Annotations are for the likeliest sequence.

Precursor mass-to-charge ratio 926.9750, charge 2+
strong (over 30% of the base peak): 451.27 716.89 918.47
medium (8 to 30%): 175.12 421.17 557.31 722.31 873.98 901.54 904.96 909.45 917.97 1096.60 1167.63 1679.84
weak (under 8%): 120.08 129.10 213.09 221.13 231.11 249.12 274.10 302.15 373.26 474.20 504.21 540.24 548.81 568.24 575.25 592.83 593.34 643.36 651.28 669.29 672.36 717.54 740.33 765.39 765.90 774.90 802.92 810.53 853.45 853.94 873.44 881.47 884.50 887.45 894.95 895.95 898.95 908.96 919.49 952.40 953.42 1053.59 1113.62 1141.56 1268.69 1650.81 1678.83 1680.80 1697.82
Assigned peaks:
y1 +R	175.12
y3 +VV	373.26
y7	901.54
y9 +PD	1113.62
y9++	557.31
y10++ +A	592.83
y11++ +T	643.36
y12++ +F	716.89
y14++ +GD	802.92
b2 +FT	249.12
b4 +GD	421.17
b5 +F	568.24
b6 +T	669.29
b7 +A	740.33
b9 +PD	952.40
b15	1678.83
y5-NH3	672.36
y9-NH3	1096.60
y9-NH3++	548.81
y10-NH3	1167.63
b2-H2O	231.11
b6-H2O	651.28
b7-H2O	722.31
a2	221.13
a5	540.24
parent-H2O++	917.97
parent-NH3++	918.47
internal PD	213.09
internal TGD	274.10
Imm-F	120.08
b15 iso1	1679.84
Putative IDs:
#1 FTGDFTAPDLVC[Carbamidomethyl]RVVR (confidence 0.99)
PTMs: carbamidomethylation on C12
Elemental formula: C82H129N23O24S
Calculated mass: 1851.9302 Da
Matched intensity: 67%
Bond coverage: 8 of 15
Order taken from the database: F1-T2, G3-D4, P8-D9, L10-R13

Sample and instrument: Experimental condition: run type: standard. Fragmentation = HCD. Sample: chemically synthesised peptides.